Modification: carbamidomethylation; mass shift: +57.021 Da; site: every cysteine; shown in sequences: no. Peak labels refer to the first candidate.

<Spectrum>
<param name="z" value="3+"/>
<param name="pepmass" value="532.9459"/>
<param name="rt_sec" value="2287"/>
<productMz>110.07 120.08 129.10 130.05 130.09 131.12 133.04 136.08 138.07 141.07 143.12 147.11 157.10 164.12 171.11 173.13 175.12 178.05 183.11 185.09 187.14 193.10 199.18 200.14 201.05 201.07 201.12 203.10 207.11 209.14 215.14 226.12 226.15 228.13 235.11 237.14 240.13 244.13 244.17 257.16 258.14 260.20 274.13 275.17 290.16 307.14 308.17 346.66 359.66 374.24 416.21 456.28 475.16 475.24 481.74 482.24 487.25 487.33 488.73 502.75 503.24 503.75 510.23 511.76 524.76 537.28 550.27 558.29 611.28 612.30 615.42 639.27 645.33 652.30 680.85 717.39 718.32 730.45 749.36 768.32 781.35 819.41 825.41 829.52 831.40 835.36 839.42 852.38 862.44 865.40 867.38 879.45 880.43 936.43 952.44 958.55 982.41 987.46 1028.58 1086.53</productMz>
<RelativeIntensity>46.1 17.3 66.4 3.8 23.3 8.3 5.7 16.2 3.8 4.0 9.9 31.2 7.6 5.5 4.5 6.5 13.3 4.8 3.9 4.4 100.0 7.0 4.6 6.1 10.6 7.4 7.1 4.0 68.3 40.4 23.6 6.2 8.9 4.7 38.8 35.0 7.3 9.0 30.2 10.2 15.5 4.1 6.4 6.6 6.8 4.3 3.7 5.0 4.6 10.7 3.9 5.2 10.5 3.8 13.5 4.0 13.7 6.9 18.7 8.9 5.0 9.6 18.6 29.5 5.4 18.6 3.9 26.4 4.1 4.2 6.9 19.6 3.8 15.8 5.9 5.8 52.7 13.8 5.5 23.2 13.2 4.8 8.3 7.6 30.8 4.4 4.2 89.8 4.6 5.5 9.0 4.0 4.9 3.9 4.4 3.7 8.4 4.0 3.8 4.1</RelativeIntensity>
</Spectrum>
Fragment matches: y1 +K 147.11; y2 +Q 275.17; y3 +V 374.24; y4 +I 487.33; y4^2 244.17; y5 +K 615.42; y6 +D 730.45; y7 +V 829.52; y8 +E 958.55; y11^2 +SDE 645.33; y12^2 +A 680.85; b2 +HV 237.14; b3 +A 308.17; b5 +SD 510.23; b6 +E 639.27; b7 +E 768.32; b8 +V 867.38; b9 +D 982.41; b11^2 +KI 612.30; y1-18 129.10; y1-17 130.09; y2-18 257.16; y2-17 258.14; b3-18 290.16; a2 209.14; a5 482.24; a6 611.28; internal VDKI 456.28; Imm-H 110.07
Rank 1: HVASDEEVDKIVQK, near certain, 99%
Modifications: none; Calculated monoisotopic mass: 1595.8155 Da; Error: +0.2 ppm; Bond coverage: 11 of 13; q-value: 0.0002; Precursor neutral mass: 1595.816 Da; Residues the ladder does not order: H1-V2, S4-D5
Likely interfering peptide: TIAEDTFNR, charge 2, m/z 533.76; its peaks: y1 175.12; b2 215.14; y4 537.28; y5 652.30; y6 781.35; y7 852.38

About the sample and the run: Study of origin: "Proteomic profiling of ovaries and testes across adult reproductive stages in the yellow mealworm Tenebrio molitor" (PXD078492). Organism(s): Tenebrio molitor. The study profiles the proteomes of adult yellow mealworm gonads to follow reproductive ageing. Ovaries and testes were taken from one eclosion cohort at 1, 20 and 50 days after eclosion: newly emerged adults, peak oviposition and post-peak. Conditions of this sample: material: ovary; time: 1 days post-eclosion. Protein cleavage by trypsin. MS/MS on Q Exactive HF, fragmentation by HCD.